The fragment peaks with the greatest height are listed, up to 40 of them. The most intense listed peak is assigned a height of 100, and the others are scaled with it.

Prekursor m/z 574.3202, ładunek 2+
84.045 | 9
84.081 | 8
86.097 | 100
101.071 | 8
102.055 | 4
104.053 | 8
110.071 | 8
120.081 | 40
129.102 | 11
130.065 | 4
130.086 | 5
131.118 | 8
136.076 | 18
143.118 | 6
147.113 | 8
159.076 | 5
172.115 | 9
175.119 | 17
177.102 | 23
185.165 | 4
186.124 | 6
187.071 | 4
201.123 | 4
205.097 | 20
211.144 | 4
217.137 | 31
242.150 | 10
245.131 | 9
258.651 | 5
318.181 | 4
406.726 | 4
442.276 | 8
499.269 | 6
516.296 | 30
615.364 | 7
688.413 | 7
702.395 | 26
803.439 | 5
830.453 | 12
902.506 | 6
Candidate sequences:
- GFLQSVPLMR | 99%
PTMs: none
Calculated monoisotopic mass: 1146.6219 Da
Error: +3.4 ppm
Explained intensity: 72%
Backbone bonds with an ion: 6 of 9
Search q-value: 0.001
Annotation: 175.119 y1; 516.296 y4; 615.364 y5; 702.395 y6; 830.453 y7; 205.097 b2; 318.181 b3; 499.269 y4-NH3; 406.726 y7-H2O^2; 177.102 a2; 211.144 internal PL; 217.137 internal LM-CO; 242.150 internal LQ; 245.131 internal LM; 84.045 imm. Q-NH3; 86.097 imm. L/I; 101.071 imm. Q; 104.053 imm. M; 120.081 imm. F

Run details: The protein sample was treated with trypsin for digestion. Data were collected with HCD fragmentation on Q Exactive.